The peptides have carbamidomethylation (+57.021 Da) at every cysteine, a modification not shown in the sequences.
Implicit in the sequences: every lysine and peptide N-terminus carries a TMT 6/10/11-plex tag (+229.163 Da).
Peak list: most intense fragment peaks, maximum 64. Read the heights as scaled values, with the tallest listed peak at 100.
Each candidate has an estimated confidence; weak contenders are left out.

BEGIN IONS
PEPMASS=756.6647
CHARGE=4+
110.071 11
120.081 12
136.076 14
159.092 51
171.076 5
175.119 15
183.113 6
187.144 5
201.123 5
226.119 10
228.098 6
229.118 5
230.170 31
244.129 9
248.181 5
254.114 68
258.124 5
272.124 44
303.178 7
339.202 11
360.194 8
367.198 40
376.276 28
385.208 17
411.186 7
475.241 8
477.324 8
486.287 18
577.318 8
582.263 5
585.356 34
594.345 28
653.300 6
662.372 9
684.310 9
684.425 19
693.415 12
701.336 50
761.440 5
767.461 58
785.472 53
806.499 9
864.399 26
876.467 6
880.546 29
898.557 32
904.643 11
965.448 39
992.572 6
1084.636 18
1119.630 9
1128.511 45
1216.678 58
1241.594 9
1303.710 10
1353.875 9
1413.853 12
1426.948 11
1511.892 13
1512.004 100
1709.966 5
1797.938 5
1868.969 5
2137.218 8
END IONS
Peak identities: y1 at 376.276, y2 at 594.345, y3 at 693.415, y4 at 806.499, y7 at 1119.630, y8 at 1216.678, y9 at 1303.710, y15 at 1797.938, y16 at 1868.969, b3 at 486.287, b4 at 585.356, b5 at 684.425, b6 at 785.472, b7 at 898.557, b8 at 1084.636, y2-NH3 at 577.318, b6-H2O at 767.461, b7-H2O at 880.546, internal VT-H2O at 183.113, internal VT at 201.123, internal DL at 229.118, internal WA at 258.124, internal PPTD at 411.186, immonium H at 110.071, immonium W at 159.092, whole tag at 230.170
Hits:
1. AGQVVTIWAAGAGATHSPPTDLVW[Dioxidation]K: high
Modified residues: dioxidation on W24; Calculated monoisotopic mass: 3022.6282 Da; Error: +0.5 ppm; Matched intensity: 45%; Backbone bonds with an ion: 15 of 24; From protein: Prelamin-A/C (LMNA, P02545); Taxon: Homo sapiens; Residues whose order the peaks leave open: A1-Q3, G11-H16, P19-D21

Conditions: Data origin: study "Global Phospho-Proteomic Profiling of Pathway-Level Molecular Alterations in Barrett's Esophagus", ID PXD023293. Species: Homo sapiens. Sample details: material: esophageal biopsy; multiplexed: Barrett's esophagus, paired adjacent normal and non-Barrett's control biopsies. The sample was digested using trypsin. The measurements were made on Q Exactive HF-X. Note that fragments of known charge are reported as if singly charged.